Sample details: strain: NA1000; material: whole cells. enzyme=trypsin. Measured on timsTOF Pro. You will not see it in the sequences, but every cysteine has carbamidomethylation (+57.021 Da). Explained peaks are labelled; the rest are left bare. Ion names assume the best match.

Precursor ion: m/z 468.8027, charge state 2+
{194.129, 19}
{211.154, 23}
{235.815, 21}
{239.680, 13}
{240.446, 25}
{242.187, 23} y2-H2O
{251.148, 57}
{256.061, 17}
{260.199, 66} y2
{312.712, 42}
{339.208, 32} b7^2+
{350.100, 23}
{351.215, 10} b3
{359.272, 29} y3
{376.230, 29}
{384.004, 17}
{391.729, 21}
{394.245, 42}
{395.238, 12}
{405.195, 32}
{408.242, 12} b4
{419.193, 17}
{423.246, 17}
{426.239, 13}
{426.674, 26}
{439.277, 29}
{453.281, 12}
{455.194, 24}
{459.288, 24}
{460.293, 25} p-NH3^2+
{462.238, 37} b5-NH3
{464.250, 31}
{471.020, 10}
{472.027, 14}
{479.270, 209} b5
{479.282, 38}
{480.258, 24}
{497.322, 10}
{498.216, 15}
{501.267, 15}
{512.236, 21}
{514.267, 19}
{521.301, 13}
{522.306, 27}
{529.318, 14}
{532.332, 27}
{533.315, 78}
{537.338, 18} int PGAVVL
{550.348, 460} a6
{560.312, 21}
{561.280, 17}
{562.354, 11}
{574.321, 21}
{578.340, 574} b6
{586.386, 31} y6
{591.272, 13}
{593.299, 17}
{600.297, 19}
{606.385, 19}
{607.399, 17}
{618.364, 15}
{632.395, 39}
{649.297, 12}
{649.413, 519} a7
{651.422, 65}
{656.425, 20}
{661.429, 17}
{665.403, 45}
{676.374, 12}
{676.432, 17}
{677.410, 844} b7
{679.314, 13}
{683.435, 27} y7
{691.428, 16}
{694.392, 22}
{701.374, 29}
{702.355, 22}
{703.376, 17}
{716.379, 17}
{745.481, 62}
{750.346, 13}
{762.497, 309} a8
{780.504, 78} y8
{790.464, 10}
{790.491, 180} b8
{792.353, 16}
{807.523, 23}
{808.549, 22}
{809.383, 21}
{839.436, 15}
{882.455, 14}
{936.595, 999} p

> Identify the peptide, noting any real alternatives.
RPPGAVVLK
Assignment confidence: near certain
Other contenders: none

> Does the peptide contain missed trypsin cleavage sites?
Missed sites: 0.

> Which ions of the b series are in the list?
b3, b4, b5, b6, b7 and b8.